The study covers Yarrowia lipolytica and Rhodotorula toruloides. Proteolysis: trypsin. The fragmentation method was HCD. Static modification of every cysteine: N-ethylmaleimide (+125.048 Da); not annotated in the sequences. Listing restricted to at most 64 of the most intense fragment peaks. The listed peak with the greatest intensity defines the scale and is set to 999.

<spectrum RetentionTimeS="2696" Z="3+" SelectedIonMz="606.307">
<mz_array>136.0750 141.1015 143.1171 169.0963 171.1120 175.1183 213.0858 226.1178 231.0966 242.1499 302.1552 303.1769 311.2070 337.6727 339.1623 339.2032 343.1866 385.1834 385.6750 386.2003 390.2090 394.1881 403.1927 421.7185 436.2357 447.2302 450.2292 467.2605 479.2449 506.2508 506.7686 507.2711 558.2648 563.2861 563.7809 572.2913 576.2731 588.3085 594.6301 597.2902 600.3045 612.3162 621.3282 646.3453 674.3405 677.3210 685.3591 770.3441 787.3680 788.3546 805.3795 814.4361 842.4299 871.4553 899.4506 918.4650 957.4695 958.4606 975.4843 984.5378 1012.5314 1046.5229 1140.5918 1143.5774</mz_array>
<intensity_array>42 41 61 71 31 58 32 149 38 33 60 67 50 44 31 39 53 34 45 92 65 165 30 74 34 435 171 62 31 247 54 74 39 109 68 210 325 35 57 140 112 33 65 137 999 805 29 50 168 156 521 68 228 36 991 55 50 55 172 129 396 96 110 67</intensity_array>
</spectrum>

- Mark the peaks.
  {"136.08": "Imm-Y", "141.10": "internal-PA-CO", "143.12": "internal-GL-CO", "169.10": "internal-PA", "171.11": "internal-GL", "175.12": "y1", "213.09": "internal-TE-H2O", "226.12": "internal-PAG", "231.10": "internal-TE", "242.15": "internal-LQ", "302.16": "b4 2+", "303.18": "y3", "337.67": "b5 2+", "339.16": "y7 2+", "339.20": "internal-PAGL", "343.19": "b2", "386.20": "b6 2+", "390.21": "y4", "394.19": "y8-H2O 2+", "403.19": "y8 2+", "421.72": "b7 2+", "447.23": "y5", "450.23": "b8 2+", "467.26": "internal-PAGLQ", "479.24": "y10-H2O 2+", "506.25": "b3", "506.77": "b9 2+", "558.26": "y6-H2O", "563.29": "y12-H2O 2+", "563.78": "y12-NH3 2+", "572.29": "y12 2+", "576.27": "y6", "600.30": "p-H2O 3+", "612.32": "b11-H2O 2+", "621.33": "b11 2+", "646.35": "a5", "674.34": "b5", "677.32": "y7", "787.37": "y8-H2O", "788.35": "y8-NH3", "805.38": "y8", "814.44": "a7", "842.43": "b7", "871.46": "a8", "899.45": "b8", "918.47": "y9", "957.47": "y10-H2O", "958.46": "y10-NH3", "975.48": "y10", "984.54": "a9", "1012.53": "b9", "1046.52": "y11", "1140.59": "b10", "1143.58": "y12"}

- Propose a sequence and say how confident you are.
  RWYPAPAGLQTEGSGAR
Confidence: secure, 99%

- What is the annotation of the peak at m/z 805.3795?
  m/z 805.3795 is identified as y8, representing the last 8 residues (QTEGSGAR), charge 1+.

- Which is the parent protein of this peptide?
  Mediator complex subunit 16 C-terminal domain-containing protein (FGENESH: predicted gene_7.519, A0A0K3CHA9, Rhodotorula toruloides), residues 220 to 236; number of other genes with the same peptide: 2.

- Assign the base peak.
  Assignment for m/z 674.3405: b5, i.e. the first 5 residues (RWYPA), charge 1+.

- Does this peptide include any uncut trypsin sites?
  1, namely after R1.